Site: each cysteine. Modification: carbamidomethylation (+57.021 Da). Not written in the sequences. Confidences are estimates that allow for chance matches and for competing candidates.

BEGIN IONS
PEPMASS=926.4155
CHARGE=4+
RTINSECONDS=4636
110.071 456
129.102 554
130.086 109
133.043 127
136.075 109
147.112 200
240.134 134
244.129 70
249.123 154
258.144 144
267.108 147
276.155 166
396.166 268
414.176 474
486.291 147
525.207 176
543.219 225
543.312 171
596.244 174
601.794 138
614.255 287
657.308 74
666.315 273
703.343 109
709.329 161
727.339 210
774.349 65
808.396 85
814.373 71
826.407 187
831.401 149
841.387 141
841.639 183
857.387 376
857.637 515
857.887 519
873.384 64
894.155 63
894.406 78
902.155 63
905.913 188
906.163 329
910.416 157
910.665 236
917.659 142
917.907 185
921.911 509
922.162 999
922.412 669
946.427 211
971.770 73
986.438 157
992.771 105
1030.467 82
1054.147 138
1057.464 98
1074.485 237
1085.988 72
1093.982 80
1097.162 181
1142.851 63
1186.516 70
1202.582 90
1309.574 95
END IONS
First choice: EFHEAIVCVGMDKSEIM[Oxidation]YTDEKQDQCGPLEK
Confidence: leaning, 65%
Lower-ranked matches: EFHEAIVCVGM[Oxidation]DKSEIMYTDEKQDQCGPLEK (doubtful, 35%)
From protein: Lipocalin/cytosolic fatty-acid binding domain-containing protein (LOC100050100, A0A9L0RPN5)
Fragment annotation, assuming the first: 110.071 -> H immonium | 129.102 -> y1-H2O | 130.086 -> y1-NH3 | 133.043 -> C(cam) immonium | 136.075 -> Y immonium | 147.112 -> y1 | 244.129 -> internal-DK | 249.123 -> a2 | 258.144 -> y2-H2O | 267.108 -> internal-HE | 276.155 -> y2 | 396.166 -> b3-H2O | 414.176 -> b3 | 486.291 -> y4 | 525.207 -> b4-H2O | 543.219 -> b4 | 543.312 -> y5 | 596.244 -> b5-H2O | 601.794 -> y10(2+) | 614.255 -> b5 | 657.308 -> y11-H2O(2+) | 666.315 -> y11(2+) | 703.343 -> y6 | 709.329 -> b6-H2O | 727.339 -> b6 | 774.349 -> y13(2+) | 808.396 -> b7-H2O | 814.373 -> y7-NH3 | 826.407 -> b7 | 831.401 -> y7 | 857.387 -> y29(4+) | 857.637 -> y29(4+) M+1 | 857.887 -> b15-H2O(2+) | 873.384 -> y22(3+) | 894.155 -> y30(4+) | 894.406 -> y30(4+) M+1 | 910.416 -> parent-CH4SO(4+) | 910.665 -> parent-CH4SO(4+) M+1 | 921.911 -> parent-H2O(4+) | 922.162 -> parent-NH3(4+) | 922.412 -> parent-NH3(4+) M+1 | 946.427 -> y8 | 986.438 -> b8 | 992.771 -> y25(3+) | 1030.467 -> y26(3+) | 1054.147 -> y27(3+) | 1057.464 -> y9-NH3 | 1074.485 -> y9 | 1093.982 -> y18(2+) | 1097.162 -> y28(3+) | 1142.851 -> y29(3+) | 1186.516 -> b20(2+) | 1202.582 -> y10 | 1309.574 -> y22(2+)

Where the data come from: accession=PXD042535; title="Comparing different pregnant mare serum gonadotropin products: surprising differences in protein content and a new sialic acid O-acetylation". The sample originates from Equus caballus. Conditions of this sample: material: pregnant mare serum gonadotropin product; product: company D. Digestion of the proteins employed trypsin. MS used: Q Exactive.